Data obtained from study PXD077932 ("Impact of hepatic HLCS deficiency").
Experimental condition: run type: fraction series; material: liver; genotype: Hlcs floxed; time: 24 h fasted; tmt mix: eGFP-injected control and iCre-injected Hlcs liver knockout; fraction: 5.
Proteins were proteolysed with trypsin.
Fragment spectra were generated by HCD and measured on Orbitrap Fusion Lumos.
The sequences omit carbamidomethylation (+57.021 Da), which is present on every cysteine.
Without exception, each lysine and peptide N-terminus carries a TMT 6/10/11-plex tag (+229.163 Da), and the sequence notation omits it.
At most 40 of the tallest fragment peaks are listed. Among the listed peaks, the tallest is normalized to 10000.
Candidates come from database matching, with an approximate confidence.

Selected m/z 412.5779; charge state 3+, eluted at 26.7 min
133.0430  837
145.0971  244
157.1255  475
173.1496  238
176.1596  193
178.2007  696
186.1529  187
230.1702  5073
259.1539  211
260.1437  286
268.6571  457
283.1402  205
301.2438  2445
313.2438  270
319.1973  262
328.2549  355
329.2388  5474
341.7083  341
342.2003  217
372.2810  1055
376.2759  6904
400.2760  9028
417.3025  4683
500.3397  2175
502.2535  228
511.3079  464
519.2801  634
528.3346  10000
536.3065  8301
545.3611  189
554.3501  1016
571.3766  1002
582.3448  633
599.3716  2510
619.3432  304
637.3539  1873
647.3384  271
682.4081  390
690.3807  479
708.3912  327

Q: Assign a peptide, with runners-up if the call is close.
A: VAQATCK (near certain, 99%)

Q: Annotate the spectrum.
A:
376.2759: y1 +K
536.3065: y2 +C
268.6571: y2(2+)
637.3539: y3 +T
708.3912: y4 +A
329.2388: b1 +V
400.2760: b2 +A
528.3346: b3 +Q
599.3716: b4 +A
519.2801: y2-NH3
260.1437: y2-NH3(2+)
619.3432: y3-H2O
690.3807: y4-H2O
511.3079: b3-NH3
582.3448: b4-NH3
682.4081: b5-H2O
301.2438: a1
372.2810: a2
500.3397: a3
571.3766: a4
133.0430: imm. C(cam)
230.1702: whole tag